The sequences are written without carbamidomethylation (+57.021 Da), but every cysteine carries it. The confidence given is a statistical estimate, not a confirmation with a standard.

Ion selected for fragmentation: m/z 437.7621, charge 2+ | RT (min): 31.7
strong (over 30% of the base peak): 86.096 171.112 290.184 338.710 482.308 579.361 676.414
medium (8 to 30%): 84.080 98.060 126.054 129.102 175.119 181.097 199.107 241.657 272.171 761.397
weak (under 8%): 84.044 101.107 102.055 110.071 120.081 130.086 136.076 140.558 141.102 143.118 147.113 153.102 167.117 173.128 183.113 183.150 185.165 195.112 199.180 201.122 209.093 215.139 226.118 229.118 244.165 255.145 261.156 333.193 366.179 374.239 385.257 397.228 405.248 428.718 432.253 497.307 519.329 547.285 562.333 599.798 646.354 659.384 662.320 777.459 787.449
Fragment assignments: y5++ (290.184), y6 (676.414), imm L/I (86.096), y5 (579.361), y4 (482.308), y6++ (338.710), a2 (171.112), b2 (199.107), b2-H2O (181.097), y2 (272.171), y4++ (241.657), y1 (175.119), y2-NH3 (255.145), y5-NH3 (562.333), y7 (777.459), internal PP (195.112), internal PP-CO (167.117), internal PPPL (405.248), y6-NH3 (659.384), y3 (385.257)
What it could be: {"PTPPPLPR": "90%"}
PTMs: none; Calculated mass: 873.5072 Da; Precursor error: +2.8 ppm

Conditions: The biological source of the sample is Toxoplasma gondii ME49. Experimental condition: strain: ME49; extract: in-gel tryptic digest. Digestion: trypsin. Tandem mass spectra were obtained on Orbitrap Eclipse.